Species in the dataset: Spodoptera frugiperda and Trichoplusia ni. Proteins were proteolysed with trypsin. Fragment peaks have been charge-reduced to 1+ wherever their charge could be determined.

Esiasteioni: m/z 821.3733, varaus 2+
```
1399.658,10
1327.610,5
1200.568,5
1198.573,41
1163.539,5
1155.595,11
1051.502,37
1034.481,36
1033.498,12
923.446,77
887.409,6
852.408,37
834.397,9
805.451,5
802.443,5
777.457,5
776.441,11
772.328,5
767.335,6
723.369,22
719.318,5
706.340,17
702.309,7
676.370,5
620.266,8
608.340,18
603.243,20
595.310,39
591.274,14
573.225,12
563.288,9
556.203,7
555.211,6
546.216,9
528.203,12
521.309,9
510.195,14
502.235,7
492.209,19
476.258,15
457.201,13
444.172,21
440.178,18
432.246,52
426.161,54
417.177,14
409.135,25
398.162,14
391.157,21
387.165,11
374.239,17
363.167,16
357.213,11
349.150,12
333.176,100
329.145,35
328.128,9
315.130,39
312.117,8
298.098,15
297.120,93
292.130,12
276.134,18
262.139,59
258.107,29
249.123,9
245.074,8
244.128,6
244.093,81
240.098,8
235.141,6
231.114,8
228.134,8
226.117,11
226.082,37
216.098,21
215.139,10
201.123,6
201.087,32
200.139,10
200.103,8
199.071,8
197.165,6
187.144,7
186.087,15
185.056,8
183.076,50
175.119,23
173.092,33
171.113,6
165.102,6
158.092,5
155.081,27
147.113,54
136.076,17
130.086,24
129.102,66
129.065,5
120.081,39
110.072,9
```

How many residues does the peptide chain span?
The peptide is 14 residues long.

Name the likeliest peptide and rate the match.
EANEFQAEQYVADK
Match confidence: near certain
Runners-up: n/a

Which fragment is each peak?
imm(F) = 120.08, y1-H2O = 129.10, y1-NH3 = 130.09, imm(Y) = 136.08, y1 = 147.11, int. AN-CO = 158.09, int. VA = 171.11, a2 = 173.09, b2-H2O = 183.08, int. AN = 186.09, int. QA = 200.10, b2 = 201.09, int. NE-CO = 216.10, int. NE-H2O = 226.08, int. EQ-H2O = 240.10, int. NE = 244.09, y2-H2O = 244.13, int. EQ = 258.11, y2 = 262.14, int. FQ = 276.13, int. QY = 292.13, b3-H2O = 297.12, b3 = 315.13, int. QAE = 329.15, y3 = 333.18, b4-H2O = 426.16, y4 = 432.25, b4 = 444.17, int. QAEQ = 457.20, int. AEQY = 492.21, b5-H2O = 573.23, y10-NH3++ = 591.27, y5 = 595.31, y6-NH3 = 706.34, y6 = 723.37, b7-H2O = 772.33, y7-H2O = 834.40, y7 = 852.41, y8 = 923.45, y9-H2O = 1033.50, y9-NH3 = 1034.48, y9 = 1051.50, y10 = 1198.57, y11 = 1327.61

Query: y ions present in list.
y1, y2, y3, y4, y5, y6, y7, y8, y9, y10 and y11.

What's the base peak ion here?
m/z 333.176 is identified as y3, representing the last 3 residues (ADK), charge 1+.